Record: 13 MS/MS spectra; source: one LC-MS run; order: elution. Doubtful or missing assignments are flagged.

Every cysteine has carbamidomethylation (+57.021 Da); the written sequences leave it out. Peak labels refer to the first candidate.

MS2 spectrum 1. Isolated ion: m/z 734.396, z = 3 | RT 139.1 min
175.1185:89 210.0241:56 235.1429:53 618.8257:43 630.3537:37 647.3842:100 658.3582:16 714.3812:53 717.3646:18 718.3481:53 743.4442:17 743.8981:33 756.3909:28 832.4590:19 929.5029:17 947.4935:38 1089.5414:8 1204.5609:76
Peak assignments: {"647.3842": "y(5)", "175.1185": "y(1)", "714.3812": "b(6)", "618.8257": "b(12)-NH3++", "947.4935": "y(8)", "630.3537": "y(5)-NH3", "743.8981": "y(14)++", "832.4590": "y(7)"}
Putative peptide: LDLTRDPLGSGKDGQPVYLR with an M+1 precursor
Certainty: 90%
Matched intensity: 55% | Protein match: Aconitate hydratase (acnA-I, Q88L24) | Location: 585-604 | Species: Pseudomonas putida | Order taken from the database: L1-D6, P7-K12, G14-Q15, P16-L19

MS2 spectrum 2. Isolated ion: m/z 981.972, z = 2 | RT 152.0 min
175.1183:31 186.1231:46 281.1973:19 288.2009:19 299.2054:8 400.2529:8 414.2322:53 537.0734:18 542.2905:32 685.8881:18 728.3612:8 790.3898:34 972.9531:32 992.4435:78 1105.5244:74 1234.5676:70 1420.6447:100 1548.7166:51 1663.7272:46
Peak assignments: {"1420.6447": "y(11)", "992.4435": "y(8)", "1105.5244": "y(9)", "1234.5676": "y(10)", "414.2322": "b(4)", "1548.7166": "y(13)", "1663.7272": "y(14)", "186.1231": "b(2)", "790.3898": "y(6)", "972.9531": "precursor-NH3++", "542.2905": "b(6)", "175.1183": "y(1)", "281.1973": "b(3)-H2O", "288.2009": "y(2)", "728.3612": "b(7)", "299.2054": "b(3)"}
Putative peptide: GKLDGAWELSDNQMELR with an M+1 precursor
Certainty: 50%
Close rivals: GKIDGAWELSDNQMELR with an M+1 precursor, probability 50%
Leucine and isoleucine cannot be told apart here.

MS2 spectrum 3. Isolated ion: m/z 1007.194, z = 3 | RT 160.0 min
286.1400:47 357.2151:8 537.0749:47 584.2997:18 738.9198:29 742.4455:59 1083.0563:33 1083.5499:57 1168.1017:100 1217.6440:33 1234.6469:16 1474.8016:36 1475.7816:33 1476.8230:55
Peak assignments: {"1168.1017": "y(24)++", "742.4455": "y(8)", "1083.5499": "y(22)++ 13C", "286.1400": "b(3)", "1474.8016": "y(15)", "1217.6440": "y(25)++", "1083.0563": "y(22)++", "584.2997": "b(6)"}
Putative peptide: LGDVAQVGLGGENYAVSAQFNGKPASGLAVK with an M+2 precursor
Certainty: 60%

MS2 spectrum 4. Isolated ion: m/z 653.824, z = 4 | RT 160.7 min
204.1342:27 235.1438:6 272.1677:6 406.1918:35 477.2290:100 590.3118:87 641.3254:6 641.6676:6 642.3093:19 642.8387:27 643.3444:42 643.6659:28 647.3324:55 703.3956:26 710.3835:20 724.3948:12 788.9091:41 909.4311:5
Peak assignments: {"477.2290": "y(5)", "590.3118": "y(6)", "788.9091": "b(15)++", "406.1918": "y(4)", "204.1342": "y(2)", "703.3956": "y(7)", "724.3948": "b(14)++"}
Putative peptide: LGIALHLGHSVEGYEN(deam)GCLLASDGK with an M+1 precursor
Certainty: 85%
Matched intensity: 60% | Protein match: Dihydrolipoyl dehydrogenase (lpdV, Q88EP9) | Location: 226-250 | Species: Pseudomonas putida | Order taken from the database: L1-Y14, N16-C18, S22-D23, G24-K25

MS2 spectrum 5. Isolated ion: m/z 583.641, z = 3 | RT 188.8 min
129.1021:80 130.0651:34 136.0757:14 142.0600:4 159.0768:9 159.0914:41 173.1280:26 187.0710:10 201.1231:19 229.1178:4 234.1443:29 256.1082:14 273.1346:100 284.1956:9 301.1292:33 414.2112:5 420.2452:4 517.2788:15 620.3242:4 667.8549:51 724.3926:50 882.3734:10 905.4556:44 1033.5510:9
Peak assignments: {"273.1346": "a(2)", "129.1021": "y(1)-H2O", "667.8549": "y(13)++", "724.3926": "y(14)++", "905.4556": "y(9)", "159.0914": "W immonium", "301.1292": "b(2)", "234.1443": "y(2)", "201.1231": "int DL-CO", "517.2788": "y(10)++", "1033.5510": "y(10)", "284.1956": "int LGL", "414.2112": "b(3)", "620.3242": "y(6)", "420.2452": "y(4)", "229.1178": "int DL"}
Putative peptide: NWLGLMKGDLAESVSK with an M+1 precursor
Certainty: 90%
Matched intensity: 80% | Protein match: Malate synthase G (glcB, Q88QX8) | Location: 291-306 | Species: Pseudomonas putida | Order taken from the database: N1-W2, G4-M6, G8-L10, A11-E12, S13-V14, S15-K16

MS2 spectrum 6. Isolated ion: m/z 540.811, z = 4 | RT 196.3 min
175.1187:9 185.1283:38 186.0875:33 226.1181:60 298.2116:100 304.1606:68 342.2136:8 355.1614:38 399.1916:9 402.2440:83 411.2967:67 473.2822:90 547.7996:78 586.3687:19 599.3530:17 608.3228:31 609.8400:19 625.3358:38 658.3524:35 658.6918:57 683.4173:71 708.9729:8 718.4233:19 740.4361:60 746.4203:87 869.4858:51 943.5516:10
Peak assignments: {"746.4203": "b(6)", "304.1606": "y(2)", "718.4233": "a(6)", "599.3530": "b(5)", "943.5516": "y(8)", "175.1187": "y(1)"}
Putative peptide: IRELSFLNSGVGILLKDER with an M+1 precursor
Certainty: 85%
Matched intensity: 17% | Order taken from the database: I1-S5, L7-V11, G12-D17

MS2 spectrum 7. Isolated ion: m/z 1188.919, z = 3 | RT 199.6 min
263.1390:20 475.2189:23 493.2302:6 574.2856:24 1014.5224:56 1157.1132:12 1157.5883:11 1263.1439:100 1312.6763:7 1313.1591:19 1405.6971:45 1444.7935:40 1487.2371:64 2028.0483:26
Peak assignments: {"1263.1439": "y(22)++", "1487.2371": "y(26)++", "1014.5224": "y(18)++", "1405.6971": "y(25)++", "1444.7935": "y(13)", "2028.0483": "y(18)", "574.2856": "b(5)-H2O", "475.2189": "b(4)-H2O", "263.1390": "b(2)", "1157.1132": "y(20)++", "1312.6763": "y(23)++", "493.2302": "b(4)"}
Putative peptide: YVETVYGEVPDWVPLEEN(deam)GVKFEAPVREGQK
Certainty: 90%
Matched intensity: 93% | Protein match: Ribosomal RNA large subunit methyltransferase I (rlmI, Q88CQ3) | Location: 171-201 | Species: Pseudomonas putida | Order taken from the database: Y1-V2, E3-T4, G7-E8, P10-D11, W12-V13, P14-N18, G19-K31

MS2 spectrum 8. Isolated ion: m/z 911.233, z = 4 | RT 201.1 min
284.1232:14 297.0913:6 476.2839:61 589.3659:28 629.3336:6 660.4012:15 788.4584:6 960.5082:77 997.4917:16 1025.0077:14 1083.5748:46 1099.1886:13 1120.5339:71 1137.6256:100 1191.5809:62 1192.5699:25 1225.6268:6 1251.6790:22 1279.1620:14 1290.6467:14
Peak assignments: {"960.5082": "y(9)", "1120.5339": "y(10)", "1191.5809": "y(11)", "476.2839": "y(4)", "1083.5748": "b(12)", "589.3659": "y(5)", "1251.6790": "b(27)-H2O++", "660.4012": "y(6)", "1290.6467": "y(12)", "284.1232": "int PGE", "1279.1620": "y(25)++", "788.4584": "y(7)"}
Putative peptide: VLAANLSTGQGAPGEILSASKDGLVVACGDQALSLTR with an M+2 precursor
Certainty: 90%
Matched intensity: 70% | Protein match: Methionyl-tRNA formyltransferase (fmt, Q88RR2) | Location: 244-280 | Species: Pseudomonas putida | Order taken from the database: V1-A12, P13-V25, G29-D30, S34-R37

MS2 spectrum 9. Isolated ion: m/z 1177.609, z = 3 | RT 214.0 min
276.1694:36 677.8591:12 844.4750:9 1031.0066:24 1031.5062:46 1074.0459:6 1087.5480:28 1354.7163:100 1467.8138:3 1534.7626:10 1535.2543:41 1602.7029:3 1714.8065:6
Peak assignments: {"1354.7163": "y(13)", "1031.5062": "b(17)++ 13C", "1535.2543": "y(27)++ 13C", "276.1694": "int FK", "1087.5480": "y(10)", "1031.0066": "b(17)++", "677.8591": "y(13)++", "1534.7626": "y(27)++", "844.4750": "y(8)", "1467.8138": "y(14)"}
Putative peptide: AIFKPIYDQLDHNYLNDIPGLENPTSEVIAK with an M+3 precursor
Certainty: 50%

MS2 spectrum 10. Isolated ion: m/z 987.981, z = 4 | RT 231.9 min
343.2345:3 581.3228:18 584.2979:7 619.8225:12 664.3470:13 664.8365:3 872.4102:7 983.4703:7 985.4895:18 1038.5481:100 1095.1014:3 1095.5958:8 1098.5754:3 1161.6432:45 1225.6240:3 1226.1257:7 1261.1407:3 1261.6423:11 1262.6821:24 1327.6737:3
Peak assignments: {"1161.6432": "y(9)", "1262.6821": "y(10)", "581.3228": "y(9)++", "983.4703": "b(8)"}
Putative peptide: NHFQSLQQHWDANEMDKISEFVTPQMLEFLKR with an M+2 precursor
Certainty: 55%

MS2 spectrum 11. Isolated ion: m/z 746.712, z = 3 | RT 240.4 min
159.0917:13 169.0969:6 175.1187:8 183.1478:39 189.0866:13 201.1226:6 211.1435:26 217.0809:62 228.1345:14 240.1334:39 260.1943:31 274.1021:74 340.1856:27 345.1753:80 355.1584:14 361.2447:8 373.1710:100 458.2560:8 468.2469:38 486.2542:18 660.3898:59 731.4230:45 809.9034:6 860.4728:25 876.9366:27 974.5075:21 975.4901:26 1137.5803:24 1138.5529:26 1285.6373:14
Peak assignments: {"373.1710": "b(4)", "345.1753": "a(4)", "274.1021": "b(3)", "217.0809": "b(2)", "660.3898": "y(6)", "731.4230": "y(7)", "183.1478": "int IP-CO", "468.2469": "b(5)-H2O", "260.1943": "y(2)", "340.1856": "int PLE", "876.9366": "y(15)++", "211.1435": "int IP", "975.4901": "y(9)", "1138.5529": "y(10)", "860.4728": "y(8)", "974.5075": "y(17)-NH3++", "486.2542": "b(5)", "1285.6373": "y(11)", "355.1584": "b(4)-H2O", "189.0866": "a(2)", "361.2447": "y(3)", "458.2560": "a(5)"}
Putative peptide: SEGVIPLEQFYN(deam)EAGELTIK
Certainty: 80%
Close rivals: SEGVIPLEQ(deam)FYNEAGELTIK, probability 10%
These differ only in where the modification sits.
Protein match: 30S ribosomal protein S1 (rpsA, Q88M03) | Location: 62-81 | Species: Pseudomonas putida

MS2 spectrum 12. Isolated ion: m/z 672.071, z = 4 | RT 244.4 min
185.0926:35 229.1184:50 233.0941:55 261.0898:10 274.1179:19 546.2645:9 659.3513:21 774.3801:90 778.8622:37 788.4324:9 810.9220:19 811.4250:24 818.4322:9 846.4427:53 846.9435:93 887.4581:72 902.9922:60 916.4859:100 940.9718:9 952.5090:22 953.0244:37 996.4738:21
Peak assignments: {"774.3801": "y(6)", "887.4581": "y(7)", "233.0941": "a(2)", "811.4250": "y(15)-NH3++ 13C", "996.4738": "y(18)-NH3++", "659.3513": "y(5)", "810.9220": "y(15)-NH3++", "261.0898": "b(2)", "940.9718": "y(17)++", "546.2645": "y(4)"}
Putative peptide: EMLDWQENGGHLAMAILDLDHFK with an M+2 precursor
Certainty: 45%
Close rivals: EMVEWQENGGHLAMAILDLDHFK with an M+2 precursor, probability 40%
More than one sequence is compatible with the scan.

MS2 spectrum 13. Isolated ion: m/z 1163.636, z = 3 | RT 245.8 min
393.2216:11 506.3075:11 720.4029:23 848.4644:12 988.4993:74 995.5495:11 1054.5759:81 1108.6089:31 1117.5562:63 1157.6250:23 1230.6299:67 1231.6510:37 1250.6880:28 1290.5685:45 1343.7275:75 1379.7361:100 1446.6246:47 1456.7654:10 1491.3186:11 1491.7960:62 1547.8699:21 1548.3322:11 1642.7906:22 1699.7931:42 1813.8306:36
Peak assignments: {"1379.7361": "b(13)", "1054.5759": "y(19)++", "1343.7275": "y(12)", "988.4993": "y(9)", "1230.6299": "y(11)", "1117.5562": "y(10)", "1108.6089": "b(10)", "1250.6880": "b(12)", "720.4029": "b(7)", "1547.8699": "y(28)++", "848.4644": "b(8)", "393.2216": "b(4)", "995.5495": "b(9)", "506.3075": "b(5)", "1491.3186": "y(27)++"}
Putative peptide: LAAHLDVQFIAAEPGKLQQIILEGEDVSNVIR with an M+2 precursor
Certainty: 85%
Matched intensity: 65% | Protein match: Cytidylate kinase (cmk, Q88M04) | Location: 63-94 | Species: Pseudomonas putida | Order taken from the database: L1-H4, D6-V7, P14-I20, G24-R32

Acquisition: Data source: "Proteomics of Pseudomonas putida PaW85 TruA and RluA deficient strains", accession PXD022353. organism=Pseudomonas putida KT2440. Experimental condition: strain: PaW85 (KT2440 isogenic); material: whole cells; genotype: wild type; medium: M9 glucose + casamino acids; time: mid-log phase. Enzyme: trypsin. Acquired on LTQ Orbitrap XL.